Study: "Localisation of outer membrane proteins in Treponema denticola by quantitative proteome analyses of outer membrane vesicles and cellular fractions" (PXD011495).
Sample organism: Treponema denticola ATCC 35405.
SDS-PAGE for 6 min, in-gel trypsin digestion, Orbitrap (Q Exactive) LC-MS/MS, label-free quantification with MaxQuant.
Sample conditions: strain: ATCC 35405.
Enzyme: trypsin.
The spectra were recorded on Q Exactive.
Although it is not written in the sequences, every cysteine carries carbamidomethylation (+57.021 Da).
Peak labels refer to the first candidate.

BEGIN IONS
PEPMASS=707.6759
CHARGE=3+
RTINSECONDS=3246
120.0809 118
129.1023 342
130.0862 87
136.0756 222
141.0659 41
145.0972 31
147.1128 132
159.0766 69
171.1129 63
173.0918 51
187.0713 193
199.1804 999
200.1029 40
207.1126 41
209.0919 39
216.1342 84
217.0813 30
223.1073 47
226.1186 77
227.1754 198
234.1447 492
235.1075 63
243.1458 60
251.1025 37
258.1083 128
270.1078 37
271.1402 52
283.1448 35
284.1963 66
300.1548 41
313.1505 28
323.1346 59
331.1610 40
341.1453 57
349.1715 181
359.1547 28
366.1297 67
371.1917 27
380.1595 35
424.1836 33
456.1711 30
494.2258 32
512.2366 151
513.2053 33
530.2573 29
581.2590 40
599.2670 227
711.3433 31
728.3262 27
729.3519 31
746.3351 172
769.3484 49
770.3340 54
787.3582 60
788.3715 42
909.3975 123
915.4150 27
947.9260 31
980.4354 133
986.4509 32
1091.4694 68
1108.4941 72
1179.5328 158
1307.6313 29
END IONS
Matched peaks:
ion	m/z
imm(F)	120.0809
y1-H2O	129.1023
y1-NH3	130.0862
imm(Y)	136.0756
internal AT-CO	145.0972
y1	147.1128
internal GE-CO	159.0766
internal IG	171.1129
internal AT	173.0918
internal GE	187.0713
a2	199.1804
internal AQ	200.1029
internal AY-CO	207.1126
y2-H2O	216.1342
internal TD	217.0813
internal SY-CO	223.1073
b2	227.1754
y2	234.1447
internal AY	235.1075
internal NK	243.1458
internal SY	251.1025
internal GEA	258.1083
internal AQA	271.1402
b3	284.1963
internal IGE	300.1548
y3-H2O	331.1610
y3	349.1715
internal GEAT	359.1547
internal SYD	366.1297
internal IGEA	371.1917
y4-H2O	494.2258
y4	512.2366
y5-H2O	581.2590
y5	599.2670
y12++	711.3433
y6-H2O	728.3262
y6	746.3351
y7	909.3975
y17++	947.9260
y8	980.4354
y9-NH3	1091.4694
y9	1108.4941
y10	1179.5328
y11	1307.6313
Match: IIGEATDNKAQAYFSYDSK
Est. probability: 99%
Could also be: none
Formula: C94H141N23O33; Calculated monoisotopic mass: 2120.0062 Da; Cleavages seen: 14 of 18; Protein: Pyruvate ferredoxin/flavodoxin oxidoreductase family protein (TDE_0665, Q73PY0); Residues: 448-466; Precursor neutral mass: 2120.006 Da; Order not fixed by the main ion series: E4-D7